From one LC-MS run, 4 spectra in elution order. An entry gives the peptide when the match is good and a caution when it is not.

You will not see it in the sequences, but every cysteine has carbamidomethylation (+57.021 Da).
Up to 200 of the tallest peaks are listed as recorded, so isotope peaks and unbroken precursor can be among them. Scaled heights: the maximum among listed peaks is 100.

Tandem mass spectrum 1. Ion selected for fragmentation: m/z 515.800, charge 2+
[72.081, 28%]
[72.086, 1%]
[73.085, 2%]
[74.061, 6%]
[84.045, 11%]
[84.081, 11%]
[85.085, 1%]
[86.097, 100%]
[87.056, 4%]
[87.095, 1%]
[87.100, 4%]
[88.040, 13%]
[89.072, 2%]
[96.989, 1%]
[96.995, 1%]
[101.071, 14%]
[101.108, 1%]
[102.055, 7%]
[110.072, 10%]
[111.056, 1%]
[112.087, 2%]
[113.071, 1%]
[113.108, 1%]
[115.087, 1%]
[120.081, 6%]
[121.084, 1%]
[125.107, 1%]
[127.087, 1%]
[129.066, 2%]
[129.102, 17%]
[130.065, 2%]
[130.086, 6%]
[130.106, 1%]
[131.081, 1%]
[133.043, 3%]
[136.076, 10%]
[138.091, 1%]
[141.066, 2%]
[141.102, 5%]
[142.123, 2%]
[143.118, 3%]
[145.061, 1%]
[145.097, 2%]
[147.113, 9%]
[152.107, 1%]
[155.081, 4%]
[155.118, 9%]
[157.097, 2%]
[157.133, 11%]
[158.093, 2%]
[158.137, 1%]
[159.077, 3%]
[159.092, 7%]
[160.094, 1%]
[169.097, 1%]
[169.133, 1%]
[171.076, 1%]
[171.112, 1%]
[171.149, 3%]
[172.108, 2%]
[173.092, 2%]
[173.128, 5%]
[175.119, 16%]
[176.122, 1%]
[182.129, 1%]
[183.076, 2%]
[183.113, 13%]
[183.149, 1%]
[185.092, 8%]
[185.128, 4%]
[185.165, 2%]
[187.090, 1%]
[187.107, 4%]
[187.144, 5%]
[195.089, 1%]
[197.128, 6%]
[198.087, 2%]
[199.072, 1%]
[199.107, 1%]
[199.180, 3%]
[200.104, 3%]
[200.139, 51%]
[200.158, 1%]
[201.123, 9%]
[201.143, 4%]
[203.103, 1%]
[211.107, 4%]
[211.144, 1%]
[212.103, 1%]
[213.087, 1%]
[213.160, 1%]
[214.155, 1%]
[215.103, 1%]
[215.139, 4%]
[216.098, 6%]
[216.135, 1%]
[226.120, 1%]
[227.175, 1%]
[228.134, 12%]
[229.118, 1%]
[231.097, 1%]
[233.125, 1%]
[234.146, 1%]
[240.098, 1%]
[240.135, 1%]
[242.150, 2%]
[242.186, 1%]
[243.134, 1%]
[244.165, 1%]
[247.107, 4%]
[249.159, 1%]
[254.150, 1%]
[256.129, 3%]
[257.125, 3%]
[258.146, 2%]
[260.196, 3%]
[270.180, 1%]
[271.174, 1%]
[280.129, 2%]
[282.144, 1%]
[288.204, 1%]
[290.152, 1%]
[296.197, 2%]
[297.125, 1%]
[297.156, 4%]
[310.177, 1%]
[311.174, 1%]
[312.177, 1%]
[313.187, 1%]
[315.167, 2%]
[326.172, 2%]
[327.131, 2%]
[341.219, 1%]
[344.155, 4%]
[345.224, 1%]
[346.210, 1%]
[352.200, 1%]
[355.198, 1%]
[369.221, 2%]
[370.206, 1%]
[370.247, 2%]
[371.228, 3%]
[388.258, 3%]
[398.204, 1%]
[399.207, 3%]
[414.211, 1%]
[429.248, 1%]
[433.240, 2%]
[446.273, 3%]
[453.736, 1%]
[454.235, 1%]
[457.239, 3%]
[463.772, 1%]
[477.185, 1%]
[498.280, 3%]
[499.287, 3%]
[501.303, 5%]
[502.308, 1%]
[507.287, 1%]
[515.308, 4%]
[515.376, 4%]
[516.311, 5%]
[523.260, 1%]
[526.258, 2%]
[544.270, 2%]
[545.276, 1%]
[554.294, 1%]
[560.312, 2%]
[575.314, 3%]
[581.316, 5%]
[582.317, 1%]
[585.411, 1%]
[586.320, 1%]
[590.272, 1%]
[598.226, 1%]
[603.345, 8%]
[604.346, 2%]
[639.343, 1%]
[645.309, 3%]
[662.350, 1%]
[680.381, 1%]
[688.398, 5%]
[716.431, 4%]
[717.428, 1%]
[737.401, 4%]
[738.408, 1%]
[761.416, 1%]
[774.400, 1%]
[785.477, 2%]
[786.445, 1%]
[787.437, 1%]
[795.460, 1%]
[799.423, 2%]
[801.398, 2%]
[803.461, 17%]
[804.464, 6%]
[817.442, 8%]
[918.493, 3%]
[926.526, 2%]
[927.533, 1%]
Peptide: NLSLSQQLK (fairly confident)
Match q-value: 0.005
Protein: Phosphopentomutase (PGM2, Q96G03)
Position in protein: 458-466
Marked peaks:
m/z 86.10: imm(L/I)
m/z 200.14: a2
m/z 803.46: y7
m/z 129.10: y1-H2O
m/z 101.07: imm(Q)
m/z 228.13: b2
m/z 84.08: imm(K-NH3)
m/z 84.05: imm(Q-NH3)
m/z 147.11: y1
m/z 603.35: y5
m/z 130.09: y1-NH3
m/z 804.46: y7 iso1
m/z 87.10: imm(L/I) iso1
m/z 87.06: a1
m/z 211.11: b2-NH3
m/z 201.14: a2 iso1
m/z 716.43: y6
m/z 297.16: b3-H2O
m/z 344.16: int SQQ
m/z 371.23: y3-NH3
m/z 260.20: y2
m/z 388.26: y3
m/z 457.24: int LSQQ
m/z 315.17: b3
m/z 604.35: y5 iso1
m/z 370.25: y3-H2O
m/z 130.11: y1-H2O iso1
m/z 717.43: y6 iso1
m/z 101.11: imm(K)
m/z 507.29: precursor-NH3++
m/z 370.21: int QQL
m/z 85.09: imm(K-NH3) iso1
m/z 242.19: y2-H2O
m/z 586.32: y5-NH3

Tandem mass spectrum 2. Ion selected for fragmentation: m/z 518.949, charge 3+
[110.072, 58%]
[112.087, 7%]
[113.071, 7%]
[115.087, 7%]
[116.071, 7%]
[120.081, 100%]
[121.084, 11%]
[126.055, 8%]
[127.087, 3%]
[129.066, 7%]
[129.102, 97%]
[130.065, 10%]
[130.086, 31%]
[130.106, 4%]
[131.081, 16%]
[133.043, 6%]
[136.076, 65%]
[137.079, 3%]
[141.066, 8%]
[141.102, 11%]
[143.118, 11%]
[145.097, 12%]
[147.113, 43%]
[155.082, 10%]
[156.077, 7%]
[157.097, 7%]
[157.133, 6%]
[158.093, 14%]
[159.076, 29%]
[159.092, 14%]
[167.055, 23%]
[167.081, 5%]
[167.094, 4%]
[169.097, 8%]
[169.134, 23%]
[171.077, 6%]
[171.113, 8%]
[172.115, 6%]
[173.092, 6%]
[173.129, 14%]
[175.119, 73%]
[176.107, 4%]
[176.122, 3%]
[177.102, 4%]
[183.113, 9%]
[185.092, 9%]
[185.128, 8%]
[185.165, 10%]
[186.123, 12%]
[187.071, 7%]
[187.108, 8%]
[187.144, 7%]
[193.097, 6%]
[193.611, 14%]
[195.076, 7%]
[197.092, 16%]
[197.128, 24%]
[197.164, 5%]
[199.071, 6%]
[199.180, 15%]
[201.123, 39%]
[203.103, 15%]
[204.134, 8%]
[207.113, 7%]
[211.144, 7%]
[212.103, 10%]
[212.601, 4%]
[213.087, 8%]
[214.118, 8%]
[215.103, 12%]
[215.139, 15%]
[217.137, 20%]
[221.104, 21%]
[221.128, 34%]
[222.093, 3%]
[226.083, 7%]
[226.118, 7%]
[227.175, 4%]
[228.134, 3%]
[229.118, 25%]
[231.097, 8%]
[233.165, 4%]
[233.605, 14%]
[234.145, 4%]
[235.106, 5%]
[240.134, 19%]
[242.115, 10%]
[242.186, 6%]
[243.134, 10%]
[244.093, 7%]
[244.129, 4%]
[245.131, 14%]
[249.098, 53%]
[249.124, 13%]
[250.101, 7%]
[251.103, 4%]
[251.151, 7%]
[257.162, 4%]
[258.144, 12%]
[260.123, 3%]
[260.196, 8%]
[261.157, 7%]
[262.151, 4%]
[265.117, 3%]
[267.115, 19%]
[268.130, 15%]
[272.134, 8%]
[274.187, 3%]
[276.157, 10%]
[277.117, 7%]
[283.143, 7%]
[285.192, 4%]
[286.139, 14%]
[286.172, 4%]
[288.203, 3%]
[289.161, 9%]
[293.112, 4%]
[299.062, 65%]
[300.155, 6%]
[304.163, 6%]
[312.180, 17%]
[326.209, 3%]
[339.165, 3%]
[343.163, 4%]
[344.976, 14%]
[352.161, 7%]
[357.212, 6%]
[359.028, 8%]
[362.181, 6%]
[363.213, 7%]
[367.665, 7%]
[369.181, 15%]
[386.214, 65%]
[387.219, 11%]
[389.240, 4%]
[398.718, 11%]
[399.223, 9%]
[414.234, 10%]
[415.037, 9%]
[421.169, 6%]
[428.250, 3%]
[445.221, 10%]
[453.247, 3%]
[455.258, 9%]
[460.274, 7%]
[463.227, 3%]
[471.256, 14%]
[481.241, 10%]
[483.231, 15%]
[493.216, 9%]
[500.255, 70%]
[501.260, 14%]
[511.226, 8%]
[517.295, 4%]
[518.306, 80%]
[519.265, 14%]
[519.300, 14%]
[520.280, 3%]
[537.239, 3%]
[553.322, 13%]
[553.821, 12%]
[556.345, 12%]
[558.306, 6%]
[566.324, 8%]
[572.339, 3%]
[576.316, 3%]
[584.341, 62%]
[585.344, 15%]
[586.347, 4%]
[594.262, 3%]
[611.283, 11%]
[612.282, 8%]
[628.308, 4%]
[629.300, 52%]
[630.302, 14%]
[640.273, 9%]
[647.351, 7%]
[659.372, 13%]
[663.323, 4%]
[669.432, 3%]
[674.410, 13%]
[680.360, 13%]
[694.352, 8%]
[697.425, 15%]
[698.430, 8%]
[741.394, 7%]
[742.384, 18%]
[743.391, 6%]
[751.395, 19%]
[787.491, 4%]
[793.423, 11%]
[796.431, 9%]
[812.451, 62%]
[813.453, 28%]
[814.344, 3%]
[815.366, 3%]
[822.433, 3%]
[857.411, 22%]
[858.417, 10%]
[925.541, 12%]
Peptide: KGVEGLIDIENPNR isolated at M+1 (fairly confident)
Marked peaks:
m/z 175.12: y1
m/z 500.26: y4
m/z 386.21: y3
m/z 584.34: b6
m/z 812.45: b8
m/z 629.30: y5
m/z 813.45: b8 iso1
m/z 857.41: y7
m/z 742.38: y6
m/z 268.13: int GVE-H2O
m/z 697.43: b7
m/z 483.23: y4-NH3
m/z 585.34: b6 iso1
m/z 193.61: y3++
m/z 501.26: y4 iso1
m/z 630.30: y5 iso1
m/z 286.14: int GVE
m/z 158.09: y1-NH3
m/z 471.26: b5
m/z 925.54: b9
m/z 556.35: a6
m/z 186.12: b2
m/z 611.28: y5-H2O
m/z 387.22: y3 iso1
m/z 858.42: y7 iso1
m/z 414.23: b4
m/z 399.22: int VEGL
m/z 289.16: y2
m/z 272.13: y2-NH3
m/z 566.32: b6-H2O
m/z 698.43: b7 iso1
m/z 612.28: y5-H2O iso1
m/z 169.10: b2-NH3
m/z 112.09: imm(R-NH3)
m/z 300.16: int EGL
m/z 743.39: y6 iso1
m/z 285.19: b3
m/z 586.35: b6 iso2
m/z 343.16: int GVEG
m/z 669.43: a7
m/z 176.12: y1 iso1
m/z 453.25: b5-H2O

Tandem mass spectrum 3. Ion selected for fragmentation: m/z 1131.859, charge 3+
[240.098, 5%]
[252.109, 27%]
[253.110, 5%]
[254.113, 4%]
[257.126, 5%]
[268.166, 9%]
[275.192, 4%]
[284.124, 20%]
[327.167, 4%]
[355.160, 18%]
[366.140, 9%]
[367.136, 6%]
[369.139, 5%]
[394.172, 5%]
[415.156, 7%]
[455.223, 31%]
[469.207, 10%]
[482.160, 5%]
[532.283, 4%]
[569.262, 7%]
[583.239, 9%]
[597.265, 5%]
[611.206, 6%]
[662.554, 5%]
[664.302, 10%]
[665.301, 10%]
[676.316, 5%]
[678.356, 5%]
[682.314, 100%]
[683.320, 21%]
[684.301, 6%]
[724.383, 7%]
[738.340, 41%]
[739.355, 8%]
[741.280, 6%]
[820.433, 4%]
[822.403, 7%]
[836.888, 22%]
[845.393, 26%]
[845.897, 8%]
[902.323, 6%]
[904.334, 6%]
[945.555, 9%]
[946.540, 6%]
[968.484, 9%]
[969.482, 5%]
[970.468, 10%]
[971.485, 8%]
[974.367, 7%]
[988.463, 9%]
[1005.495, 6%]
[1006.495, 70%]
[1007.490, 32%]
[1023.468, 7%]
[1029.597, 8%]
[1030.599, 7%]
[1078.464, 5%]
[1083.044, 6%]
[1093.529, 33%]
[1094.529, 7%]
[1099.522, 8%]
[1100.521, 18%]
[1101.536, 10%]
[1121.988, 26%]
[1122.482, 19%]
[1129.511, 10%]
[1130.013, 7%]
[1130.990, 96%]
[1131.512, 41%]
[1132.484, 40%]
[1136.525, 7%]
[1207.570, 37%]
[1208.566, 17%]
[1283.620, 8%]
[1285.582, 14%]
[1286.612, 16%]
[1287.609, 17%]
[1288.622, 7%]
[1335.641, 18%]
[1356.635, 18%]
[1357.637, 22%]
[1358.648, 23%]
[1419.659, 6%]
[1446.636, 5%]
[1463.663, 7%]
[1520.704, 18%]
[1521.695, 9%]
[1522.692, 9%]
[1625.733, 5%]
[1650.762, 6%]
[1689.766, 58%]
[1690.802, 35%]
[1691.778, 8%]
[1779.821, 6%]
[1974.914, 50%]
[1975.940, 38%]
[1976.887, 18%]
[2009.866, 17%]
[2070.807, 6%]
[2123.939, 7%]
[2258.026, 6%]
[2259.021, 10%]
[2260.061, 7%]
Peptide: GGQGDPAVPTQQPADPSTPEQQNSPSGSEQFVR (fairly confident)
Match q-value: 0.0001
Protein: Zinc finger protein 185 (ZNF185, O15231)
Position in protein: 496-528
Marked peaks:
m/z 682.31: b8
m/z 1006.50: y9
m/z 1689.77: y15
m/z 1974.91: y18
m/z 1207.57: y11
m/z 1093.53: y10
m/z 1007.49: y9 iso1
m/z 455.22: y8++
m/z 845.39: y15++
m/z 836.89: y15-NH3++
m/z 683.32: b8 iso1
m/z 284.12: int DPA
m/z 355.16: int PEQ
m/z 1335.64: y12
m/z 1356.64: y25++
m/z 1208.57: y11 iso1
m/z 1287.61: b14-NH3
m/z 1286.61: b14-H2O
m/z 664.30: b8-H2O
m/z 1129.51: y21++
m/z 2259.02: y21 iso1
m/z 268.17: int PAV
m/z 583.24: b7
m/z 988.46: y9-H2O
m/z 845.90: y15++ iso1
m/z 1130.01: y21++ iso1
m/z 415.16: b5
m/z 822.40: y7
m/z 1288.62: b14-NH3 iso1
m/z 1094.53: y10 iso1
m/z 1463.66: y13
m/z 1136.53: b12
m/z 1419.66: b15
m/z 2258.03: y21
m/z 1446.64: y13-NH3
m/z 597.27: int PEQQN
m/z 678.36: y5
m/z 532.28: y4-NH3
m/z 327.17: int PTQ

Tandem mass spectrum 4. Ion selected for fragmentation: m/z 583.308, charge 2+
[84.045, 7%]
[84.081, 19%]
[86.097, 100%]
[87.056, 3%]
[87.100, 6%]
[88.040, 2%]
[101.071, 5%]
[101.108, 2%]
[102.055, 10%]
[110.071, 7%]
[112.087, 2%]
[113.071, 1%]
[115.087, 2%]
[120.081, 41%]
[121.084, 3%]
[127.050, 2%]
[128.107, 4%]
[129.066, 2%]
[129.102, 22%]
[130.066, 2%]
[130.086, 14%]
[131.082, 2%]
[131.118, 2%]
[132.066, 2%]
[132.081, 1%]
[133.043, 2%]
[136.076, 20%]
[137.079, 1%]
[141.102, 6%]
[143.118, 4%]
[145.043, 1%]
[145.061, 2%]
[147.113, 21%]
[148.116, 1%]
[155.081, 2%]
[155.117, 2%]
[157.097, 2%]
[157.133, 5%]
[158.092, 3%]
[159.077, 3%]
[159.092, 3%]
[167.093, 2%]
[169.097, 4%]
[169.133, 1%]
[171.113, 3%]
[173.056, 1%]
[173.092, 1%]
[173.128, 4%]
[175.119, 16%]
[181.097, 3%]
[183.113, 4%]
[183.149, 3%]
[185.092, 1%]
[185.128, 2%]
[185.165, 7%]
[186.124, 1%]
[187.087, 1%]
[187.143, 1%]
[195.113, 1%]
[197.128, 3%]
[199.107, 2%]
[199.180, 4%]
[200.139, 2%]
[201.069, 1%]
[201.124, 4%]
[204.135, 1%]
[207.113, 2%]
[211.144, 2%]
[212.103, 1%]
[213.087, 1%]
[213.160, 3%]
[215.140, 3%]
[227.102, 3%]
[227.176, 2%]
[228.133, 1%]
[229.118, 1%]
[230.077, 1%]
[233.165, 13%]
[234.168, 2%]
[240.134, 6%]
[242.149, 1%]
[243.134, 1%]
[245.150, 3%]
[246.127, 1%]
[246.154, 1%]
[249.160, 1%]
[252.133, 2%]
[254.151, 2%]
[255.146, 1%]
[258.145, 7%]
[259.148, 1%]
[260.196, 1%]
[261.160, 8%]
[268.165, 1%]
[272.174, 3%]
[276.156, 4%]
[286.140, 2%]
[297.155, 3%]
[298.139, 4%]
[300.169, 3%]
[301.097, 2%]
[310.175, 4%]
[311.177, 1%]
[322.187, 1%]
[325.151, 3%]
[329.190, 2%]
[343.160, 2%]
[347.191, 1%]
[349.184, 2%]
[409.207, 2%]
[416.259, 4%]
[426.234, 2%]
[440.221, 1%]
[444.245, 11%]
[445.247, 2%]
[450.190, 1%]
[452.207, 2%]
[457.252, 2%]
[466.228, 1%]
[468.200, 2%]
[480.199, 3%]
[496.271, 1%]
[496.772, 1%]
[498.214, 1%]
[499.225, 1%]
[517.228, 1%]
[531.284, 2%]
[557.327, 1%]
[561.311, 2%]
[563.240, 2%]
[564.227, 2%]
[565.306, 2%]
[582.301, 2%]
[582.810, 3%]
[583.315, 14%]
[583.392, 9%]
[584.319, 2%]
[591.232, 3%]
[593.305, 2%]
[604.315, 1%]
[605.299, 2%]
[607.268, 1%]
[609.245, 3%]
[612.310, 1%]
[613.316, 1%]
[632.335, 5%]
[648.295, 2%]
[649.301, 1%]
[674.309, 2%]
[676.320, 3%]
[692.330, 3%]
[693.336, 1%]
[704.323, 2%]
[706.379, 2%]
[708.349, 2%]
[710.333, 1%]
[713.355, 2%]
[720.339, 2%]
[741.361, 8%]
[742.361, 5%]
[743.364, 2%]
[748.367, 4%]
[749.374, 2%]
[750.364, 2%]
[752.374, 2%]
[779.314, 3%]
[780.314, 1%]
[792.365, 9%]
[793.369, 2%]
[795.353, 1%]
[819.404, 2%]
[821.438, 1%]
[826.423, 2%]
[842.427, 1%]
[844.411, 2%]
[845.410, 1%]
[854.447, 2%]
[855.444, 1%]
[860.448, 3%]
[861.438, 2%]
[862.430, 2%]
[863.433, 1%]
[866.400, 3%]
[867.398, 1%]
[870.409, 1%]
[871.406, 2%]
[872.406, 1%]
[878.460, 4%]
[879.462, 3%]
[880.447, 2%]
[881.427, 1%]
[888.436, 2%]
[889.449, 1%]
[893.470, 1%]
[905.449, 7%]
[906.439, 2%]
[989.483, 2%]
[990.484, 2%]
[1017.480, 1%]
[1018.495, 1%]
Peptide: FLICTDVAAR (leaning)
Marked peaks:
m/z 86.10: imm(L/I)
m/z 120.08: imm(F)
m/z 175.12: y1
m/z 233.17: a2
m/z 792.37: y7
m/z 261.16: b2
m/z 905.45: y8
m/z 87.10: imm(L/I) iso1
m/z 632.34: y6
m/z 416.26: y4
m/z 300.17: y3-NH3
m/z 121.08: imm(F) iso1
m/z 158.09: y1-NH3
m/z 793.37: y7 iso1
m/z 133.04: imm(C(cam))
m/z 88.04: imm(D)
m/z 112.09: imm(R-NH3)
m/z 286.14: int DVA
m/z 234.17: a2 iso1
m/z 531.28: y5
m/z 242.15: int VAA

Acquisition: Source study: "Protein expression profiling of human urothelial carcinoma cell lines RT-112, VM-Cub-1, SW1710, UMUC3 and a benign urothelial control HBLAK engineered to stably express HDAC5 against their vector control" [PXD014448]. The material is from Homo sapiens. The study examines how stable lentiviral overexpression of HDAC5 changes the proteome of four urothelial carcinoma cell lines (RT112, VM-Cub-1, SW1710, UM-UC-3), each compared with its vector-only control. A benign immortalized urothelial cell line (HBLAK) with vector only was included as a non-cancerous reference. Experimental condition: strain: RT-112; material: cultured cells; genotype: empty vector control; health: urothelial carcinoma; medium: DMEM GlutaMAX with 10% fetal calf serum. The protease used was trypsin. How were the spectra acquired? On Q Exactive, using HCD.